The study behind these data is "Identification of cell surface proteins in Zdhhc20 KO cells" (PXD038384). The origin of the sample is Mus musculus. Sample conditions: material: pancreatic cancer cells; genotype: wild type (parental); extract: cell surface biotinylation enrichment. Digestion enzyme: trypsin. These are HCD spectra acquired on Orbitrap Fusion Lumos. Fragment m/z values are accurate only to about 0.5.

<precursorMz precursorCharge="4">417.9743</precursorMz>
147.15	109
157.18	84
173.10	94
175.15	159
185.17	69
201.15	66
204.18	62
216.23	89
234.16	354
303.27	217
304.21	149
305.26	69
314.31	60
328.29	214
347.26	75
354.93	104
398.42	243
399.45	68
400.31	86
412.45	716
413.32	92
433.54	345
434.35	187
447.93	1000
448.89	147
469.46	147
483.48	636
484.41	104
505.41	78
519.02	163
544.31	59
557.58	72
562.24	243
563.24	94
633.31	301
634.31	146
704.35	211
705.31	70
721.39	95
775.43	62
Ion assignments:
y1-H2O or b2++: 157.18
y1: 175.15
y2: 304.21
b6++: 328.29
b8++: 412.45
b9++: 447.93
b10++: 483.48
b11++: 519.02
y4-H2O: 544.31
y4: 562.24
y4 M+1: 563.24
y5: 633.31
y5 M+1: 634.31
y6: 704.35
y6 M+1: 705.31
y7: 775.43
Shortlist:
1) RRAVATPAAAAAEEER (confident)
Theoretical neutral mass: 1667.8703 Da
Bonds covered: 8 of 15
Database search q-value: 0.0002
From protein: Large neutral amino acids transporter small subunit 1 (Slc7a5, Q9Z127)
Position in protein: 8-23